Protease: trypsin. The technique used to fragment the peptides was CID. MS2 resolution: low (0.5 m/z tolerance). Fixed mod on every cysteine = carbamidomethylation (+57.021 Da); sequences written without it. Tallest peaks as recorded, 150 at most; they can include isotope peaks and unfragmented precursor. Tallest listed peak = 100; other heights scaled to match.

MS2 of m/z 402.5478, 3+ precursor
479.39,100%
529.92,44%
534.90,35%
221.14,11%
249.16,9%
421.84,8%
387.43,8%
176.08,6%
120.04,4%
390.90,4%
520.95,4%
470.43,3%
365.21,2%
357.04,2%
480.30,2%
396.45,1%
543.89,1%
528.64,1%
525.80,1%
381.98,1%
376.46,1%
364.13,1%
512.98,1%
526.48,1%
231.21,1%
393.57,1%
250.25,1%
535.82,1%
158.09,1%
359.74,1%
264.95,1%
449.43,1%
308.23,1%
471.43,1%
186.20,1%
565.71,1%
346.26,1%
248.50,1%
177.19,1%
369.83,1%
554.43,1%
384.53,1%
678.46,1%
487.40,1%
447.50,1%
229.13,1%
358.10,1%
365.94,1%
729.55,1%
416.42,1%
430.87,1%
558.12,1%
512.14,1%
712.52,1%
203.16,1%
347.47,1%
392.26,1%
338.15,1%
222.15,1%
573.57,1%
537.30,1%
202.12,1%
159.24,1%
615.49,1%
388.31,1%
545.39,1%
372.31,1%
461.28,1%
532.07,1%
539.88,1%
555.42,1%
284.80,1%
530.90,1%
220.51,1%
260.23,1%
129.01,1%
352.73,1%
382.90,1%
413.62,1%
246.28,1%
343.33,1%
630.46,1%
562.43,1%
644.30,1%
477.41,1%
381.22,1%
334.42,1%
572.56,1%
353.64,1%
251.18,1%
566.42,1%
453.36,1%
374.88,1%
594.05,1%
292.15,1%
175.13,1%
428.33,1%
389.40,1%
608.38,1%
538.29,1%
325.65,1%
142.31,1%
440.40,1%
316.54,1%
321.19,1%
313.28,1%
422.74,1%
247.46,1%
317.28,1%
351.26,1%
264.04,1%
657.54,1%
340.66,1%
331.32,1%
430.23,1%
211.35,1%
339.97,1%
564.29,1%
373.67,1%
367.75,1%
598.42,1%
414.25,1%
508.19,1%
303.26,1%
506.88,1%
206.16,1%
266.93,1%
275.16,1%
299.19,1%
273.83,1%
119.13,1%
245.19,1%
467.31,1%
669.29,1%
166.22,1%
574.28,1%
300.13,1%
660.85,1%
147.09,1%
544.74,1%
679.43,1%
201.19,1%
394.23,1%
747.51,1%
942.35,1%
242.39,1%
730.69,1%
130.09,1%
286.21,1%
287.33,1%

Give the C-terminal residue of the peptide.
Arginine, written R.

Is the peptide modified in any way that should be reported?
Modifications to report: none.

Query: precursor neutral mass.
1204.622 Da, calculated as (m/z − 1.00728) × 3.

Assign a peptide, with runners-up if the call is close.
FTDLNSPQKR, secure

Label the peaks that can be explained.
479.39 = y8(2+), 529.92 = y9(2+), 221.14 = a2, 249.16 = b2, 421.84 = y7(2+), 520.95 = y9-18(2+), 470.43 = y8-18(2+), 365.21 = y6(2+)

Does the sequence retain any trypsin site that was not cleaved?
Total missed: 1 (after K9).

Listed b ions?
b2.